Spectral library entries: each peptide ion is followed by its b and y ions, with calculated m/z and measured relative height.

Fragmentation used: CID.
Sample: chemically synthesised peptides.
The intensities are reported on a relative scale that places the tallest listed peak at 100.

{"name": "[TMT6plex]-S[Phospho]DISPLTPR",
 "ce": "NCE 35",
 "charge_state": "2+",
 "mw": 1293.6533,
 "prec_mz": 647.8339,
 "mz": [272.172, 373.219, 397.169, 486.303, 512.195, 583.356, 625.280, 670.388, 712.312, 783.472, 809.364, 898.499, 922.448, 1023.496, 1120.549],
 "i": [18, 15, 15, 3, 78, 73, 60, 40, 9, 100, 7, 22, 14, 8, 5],
 "ann": ["y2", "y3", "b1", "y4", "b2", "y5", "b3", "y6", "b4", "y7", "b5", "y8", "b6", "b7", "b8"]}

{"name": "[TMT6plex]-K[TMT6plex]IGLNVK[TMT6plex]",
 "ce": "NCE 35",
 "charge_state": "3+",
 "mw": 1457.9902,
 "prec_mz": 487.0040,
 "mz": [188.642, 294.218, 295.197, 350.760, 351.739, 376.276, 379.270, 380.250, 435.812, 436.792, 475.344, 492.834, 542.368, 587.428, 589.387, 700.512, 702.471, 757.534, 759.493, 870.618, 872.577, 984.661, 1083.729],
 "i": [4, 55, 2, 45, 4, 79, 100, 6, 87, 37, 60, 96, 82, 16, 81, 5, 22, 5, 45, 5, 16, 3, 4],
 "ann": ["y1(2+)", "b1(2+)", "y3(2+)", "b2(2+)", "y4(2+)", "y1", "b3(2+)", "y5(2+)", "b4(2+)", "y6(2+)", "y2", "b5(2+)", "b6(2+)", "b1", "y3", "b2", "y4", "b3", "y5", "b4", "y6", "b5", "b6"]}

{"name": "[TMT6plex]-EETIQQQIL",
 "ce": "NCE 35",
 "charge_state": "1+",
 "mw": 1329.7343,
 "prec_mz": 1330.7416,
 "mz": [488.255, 589.303, 702.387, 830.446, 958.504, 1086.563, 1199.647],
 "i": [7, 13, 24, 32, 36, 87, 100],
 "ann": ["b2", "b3", "b4", "b5", "b6", "b7", "b8"]}

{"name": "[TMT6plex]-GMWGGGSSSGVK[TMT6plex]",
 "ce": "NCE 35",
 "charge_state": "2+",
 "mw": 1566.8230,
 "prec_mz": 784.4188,
 "mz": [287.192, 376.276, 418.232, 475.344, 532.366, 575.806, 604.311, 619.398, 641.327, 661.333, 706.430, 718.354, 775.376, 793.462, 850.483, 862.408, 907.505, 949.440, 964.526, 1036.472, 1093.493, 1150.605, 1192.562, 1281.646],
 "i": [9, 33, 23, 4, 11, 1, 24, 13, 1, 15, 34, 9, 100, 10, 7, 9, 15, 7, 50, 6, 10, 25, 27, 6],
 "ann": ["b1", "y1", "b2", "y2", "y3", "y10(2+)", "b3", "y4", "y11(2+)", "b4", "y5", "b5", "b6", "y6", "y7", "b7", "y8", "b8", "y9", "b9", "b10", "y10", "b11", "y11"]}

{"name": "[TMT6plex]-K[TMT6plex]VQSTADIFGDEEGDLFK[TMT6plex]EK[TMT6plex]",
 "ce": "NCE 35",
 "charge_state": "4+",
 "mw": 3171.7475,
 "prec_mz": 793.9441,
 "mz": [294.218, 343.752, 376.276, 407.781, 432.264, 451.297, 501.821, 505.318, 587.428, 619.381, 624.665, 647.892, 651.395, 662.359, 686.497, 700.702, 712.414, 724.929, 753.440, 758.063, 776.935, 810.953, 814.555, 829.760, 834.448, 862.959, 875.475, 890.153, 901.587, 936.493, 939.996, 968.507, 993.035, 1002.635, 1009.645, 1026.020, 1050.549, 1073.672, 1086.067, 1122.729, 1180.107, 1188.699, 1293.671, 1294.777, 1301.783],
 "i": [3, 9, 29, 15, 6, 12, 18, 26, 12, 15, 3, 3, 100, 9, 15, 6, 32, 38, 18, 9, 53, 35, 9, 6, 15, 82, 24, 6, 6, 59, 18, 9, 38, 12, 12, 41, 29, 3, 9, 6, 6, 12, 6, 3, 9],
 "ann": ["b1(2+)", "b2(2+)", "y1", "b3(2+)", "y7(3+)", "b4(2+)", "b5(2+)", "y2", "b1", "y6(2+)", "y12(3+)", "y7(2+)", "b8(2+)", "y13(3+)", "b2", "y14(3+)", "y8(2+)", "b9(2+)", "b10(2+)", "y16(3+)", "y9(2+)", "b11(2+)", "b3", "y18(3+)", "y10(2+)", "y11(2+)", "b12(2+)", "b18(3+)", "b4", "y12(2+)", "b13(2+)", "b14(2+)", "y13(2+)", "b5", "y4", "b15(2+)", "y14(2+)", "b6", "y15(2+)", "y5", "y17(2+)", "b7", "y19(2+)", "y7", "b8"]}

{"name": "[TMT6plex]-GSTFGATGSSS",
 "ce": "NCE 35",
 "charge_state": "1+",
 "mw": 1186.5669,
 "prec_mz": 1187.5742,
 "mz": [374.224, 438.183, 475.271, 622.340, 679.361, 713.310, 750.398, 814.358, 851.446, 901.390, 908.468, 995.500, 1082.532],
 "i": [5, 1, 27, 54, 77, 2, 100, 1, 84, 1, 58, 100, 76],
 "ann": ["b2", "y5", "b3", "b4", "b5", "y8", "b6", "y9", "b7", "y10", "b8", "b9", "b10"]}

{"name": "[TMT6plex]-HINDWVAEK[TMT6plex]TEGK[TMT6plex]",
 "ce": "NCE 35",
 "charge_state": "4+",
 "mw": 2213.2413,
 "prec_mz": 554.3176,
 "mz": [297.682, 332.197, 367.229, 376.276, 433.297, 440.603, 448.235, 497.769, 502.629, 533.288, 540.971, 562.340, 575.348, 597.809, 610.866, 613.665, 660.400, 663.387, 709.383, 753.440, 776.438, 895.462, 994.531],
 "i": [3, 2, 2, 4, 66, 6, 2, 62, 4, 19, 2, 11, 24, 17, 100, 3, 29, 22, 11, 5, 8, 9, 4],
 "ann": ["b3(2+)", "y4(2+)", "b1", "y1", "y2", "y8(3+)", "b5(2+)", "b6(2+)", "y9(3+)", "b7(2+)", "y10(3+)", "y3", "y6(2+)", "b8(2+)", "y7(2+)", "b12(3+)", "y8(2+)", "y4", "b4", "y9(2+)", "b9(2+)", "b5", "b6"]}

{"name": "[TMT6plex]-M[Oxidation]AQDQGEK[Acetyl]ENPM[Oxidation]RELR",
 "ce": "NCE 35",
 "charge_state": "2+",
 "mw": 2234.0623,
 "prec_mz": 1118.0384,
 "mz": [448.243, 530.764, 573.347, 576.301, 691.328, 758.351, 772.878, 817.435, 819.387, 830.391, 831.869, 876.408, 894.421, 929.939, 931.478, 974.441, 1005.451, 1030.983, 1060.520, 1175.556, 1230.626, 1304.599, 1359.669, 1416.690, 1418.642, 1544.749, 1659.776, 1947.874],
 "i": [1, 2, 2, 2, 100, 2, 33, 5, 4, 4, 2, 1, 2, 11, 28, 2, 18, 7, 5, 3, 13, 24, 1, 4, 5, 63, 1, 5],
 "ann": ["b2", "y8(2+)", "y4", "b3", "b4", "b11(2+)", "y12(2+)", "y6", "b5", "y13(2+)", "b12(2+)", "b6", "y14(2+)", "y15(2+)", "y7", "b14(2+)", "b7", "b15(2+)", "y8", "b8", "y9", "b9", "y10", "y11", "b10", "y12", "y13", "b14"]}

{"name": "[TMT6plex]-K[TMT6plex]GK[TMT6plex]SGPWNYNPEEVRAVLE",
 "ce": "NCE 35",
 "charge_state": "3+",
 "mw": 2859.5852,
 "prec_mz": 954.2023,
 "mz": [472.756, 501.357, 544.873, 573.384, 578.304, 587.351, 621.911, 644.450, 659.836, 686.420, 714.950, 716.857, 771.972, 809.897, 815.462, 853.503, 858.423, 886.934, 910.525, 930.450, 944.505, 959.051, 1001.707, 1023.572, 1041.557, 1088.094, 1088.740, 1109.079, 1137.589, 1145.761, 1155.600, 1215.678, 1242.814, 1251.197, 1300.731, 1318.664, 1357.273, 1428.893, 1432.707, 1542.936, 1618.786, 1715.839, 1772.860, 1859.892],
 "i": [1, 5, 5, 9, 2, 12, 2, 3, 4, 33, 16, 4, 30, 2, 17, 27, 23, 4, 100, 3, 5, 3, 4, 24, 43, 27, 31, 2, 20, 4, 17, 4, 5, 2, 4, 13, 2, 1, 8, 3, 2, 3, 2, 2],
 "ann": ["y8(2+)", "b3(2+)", "b4(2+)", "b5(2+)", "y10(2+)", "y5", "b6(2+)", "b2", "y11(2+)", "y6", "b7(2+)", "y12(2+)", "b8(2+)", "y13(2+)", "y7", "b9(2+)", "y14(2+)", "y15(2+)", "b10(2+)", "y16(2+)", "y8", "b11(2+)", "b3", "b12(2+)", "y9", "b13(2+)", "b4", "y17(2+)", "y18(2+)", "b5", "y10", "b15(2+)", "b6", "b16(2+)", "b17(2+)", "y11", "b18(2+)", "b7", "y12", "b8", "y13", "y14", "y15", "y16"]}

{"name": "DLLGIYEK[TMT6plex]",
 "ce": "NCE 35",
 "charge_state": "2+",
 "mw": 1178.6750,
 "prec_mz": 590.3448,
 "mz": [229.118, 342.202, 376.276, 399.224, 419.747, 476.289, 505.318, 512.308, 532.831, 668.382, 675.371, 781.466, 804.414, 838.487, 951.571],
 "i": [5, 6, 53, 17, 3, 25, 36, 68, 5, 100, 17, 7, 27, 21, 2],
 "ann": ["b2", "b3", "y1", "b4", "y5(2+)", "y6(2+)", "y2", "b5", "y7(2+)", "y3", "b6", "y4", "b7", "y5", "y6"]}

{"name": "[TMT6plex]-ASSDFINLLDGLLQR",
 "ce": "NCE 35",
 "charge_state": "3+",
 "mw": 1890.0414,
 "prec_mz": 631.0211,
 "mz": [303.178, 407.743, 416.262, 464.285, 475.271, 521.306, 529.346, 577.848, 586.367, 590.298, 701.394, 737.367, 752.412, 814.478, 850.451, 927.562, 964.494, 1041.605, 1077.578],
 "i": [27, 13, 47, 5, 5, 18, 24, 11, 100, 5, 89, 29, 13, 55, 29, 15, 24, 2, 7],
 "ann": ["y2", "y7(2+)", "y3", "y8(2+)", "b3", "y9(2+)", "y4", "y10(2+)", "y5", "b4", "y6", "b5", "y13(2+)", "y7", "b6", "y8", "b7", "y9", "b8"]}